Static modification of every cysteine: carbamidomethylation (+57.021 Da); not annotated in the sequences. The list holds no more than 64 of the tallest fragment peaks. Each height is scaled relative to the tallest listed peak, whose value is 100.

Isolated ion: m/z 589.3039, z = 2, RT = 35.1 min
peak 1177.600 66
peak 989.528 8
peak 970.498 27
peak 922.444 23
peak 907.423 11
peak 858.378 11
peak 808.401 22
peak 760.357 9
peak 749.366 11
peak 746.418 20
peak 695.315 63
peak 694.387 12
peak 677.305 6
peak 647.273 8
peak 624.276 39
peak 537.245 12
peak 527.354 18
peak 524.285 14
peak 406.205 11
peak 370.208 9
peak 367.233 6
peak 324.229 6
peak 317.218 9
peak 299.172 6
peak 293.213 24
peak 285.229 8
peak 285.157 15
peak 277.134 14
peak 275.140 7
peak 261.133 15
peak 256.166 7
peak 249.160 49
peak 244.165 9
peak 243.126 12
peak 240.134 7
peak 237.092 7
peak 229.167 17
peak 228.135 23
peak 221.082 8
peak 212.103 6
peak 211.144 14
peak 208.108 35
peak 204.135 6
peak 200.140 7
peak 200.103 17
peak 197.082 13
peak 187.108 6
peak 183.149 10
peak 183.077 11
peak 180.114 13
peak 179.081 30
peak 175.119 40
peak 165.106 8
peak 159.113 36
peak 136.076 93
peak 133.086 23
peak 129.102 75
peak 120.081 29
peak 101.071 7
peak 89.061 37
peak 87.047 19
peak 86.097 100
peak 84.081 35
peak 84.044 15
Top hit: AALNLASMGSSR
P(correct): 99%
Modified residues: none | Monoisotopic mass: 1176.5921 Da | Error: +1.0 ppm | Share of listed intensity explained: 30% | Backbone bonds with an ion: 7 of 11 | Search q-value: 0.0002 | Protein: Myb-like domain-containing protein (LOC112273491, A0A2K1IUS1) | Neutral mass: 1176.593 Da
Ion assignments:
86.097: immonium L/I
1177.600: parent
695.315: y(7)
175.119: y(1)
624.276: y(6)
922.444: y(9)
808.401: y(8)
537.245: y(5)
406.205: y(4)
370.208: b(4)
256.166: b(3)
677.305: y(7)-H2O
299.172: ALN internal

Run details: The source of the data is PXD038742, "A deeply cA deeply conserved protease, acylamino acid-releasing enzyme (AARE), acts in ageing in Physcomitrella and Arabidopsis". The sample: organism: Physcomitrella patens. Digestion was done with trypsin. The spectra were recorded on Q Exactive.